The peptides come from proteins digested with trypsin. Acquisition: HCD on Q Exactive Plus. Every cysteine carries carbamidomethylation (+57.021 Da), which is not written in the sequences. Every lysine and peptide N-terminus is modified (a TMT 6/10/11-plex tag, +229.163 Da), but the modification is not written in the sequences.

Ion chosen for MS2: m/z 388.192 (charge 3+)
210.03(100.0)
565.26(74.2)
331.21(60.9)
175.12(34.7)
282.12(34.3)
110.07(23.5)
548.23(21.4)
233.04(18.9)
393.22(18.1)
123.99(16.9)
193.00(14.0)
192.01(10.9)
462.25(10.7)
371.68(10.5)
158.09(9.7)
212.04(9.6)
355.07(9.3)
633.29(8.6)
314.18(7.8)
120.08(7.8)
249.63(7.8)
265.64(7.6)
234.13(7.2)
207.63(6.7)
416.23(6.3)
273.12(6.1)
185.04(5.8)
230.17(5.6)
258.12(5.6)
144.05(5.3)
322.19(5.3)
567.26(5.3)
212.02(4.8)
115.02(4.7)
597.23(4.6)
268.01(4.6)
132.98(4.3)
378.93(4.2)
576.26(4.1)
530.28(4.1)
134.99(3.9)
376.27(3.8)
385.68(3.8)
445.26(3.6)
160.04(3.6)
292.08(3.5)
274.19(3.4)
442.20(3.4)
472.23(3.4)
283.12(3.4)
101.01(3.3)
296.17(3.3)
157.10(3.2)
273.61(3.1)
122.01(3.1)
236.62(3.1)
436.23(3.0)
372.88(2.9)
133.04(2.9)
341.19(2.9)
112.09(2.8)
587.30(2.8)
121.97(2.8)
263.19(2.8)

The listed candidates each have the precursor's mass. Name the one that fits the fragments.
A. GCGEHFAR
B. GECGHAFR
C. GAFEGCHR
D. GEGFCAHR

B.

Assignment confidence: secure, 99%
Peaks accounted for: imm(H) 110.07 | imm(R-NH3) 112.09 | imm(F) 120.08 | imm(C(cam)) 133.04 | y1-NH3+ 158.09 | y1+ 175.12 | whole tag 230.17 | y4++ 265.64 | y2+ 322.19 | b5++ 385.68 | y3+ 393.22 | b2+ 416.23 | y4+ 530.28 | b3+ 576.26 | y5+ 587.30 | b4+ 633.29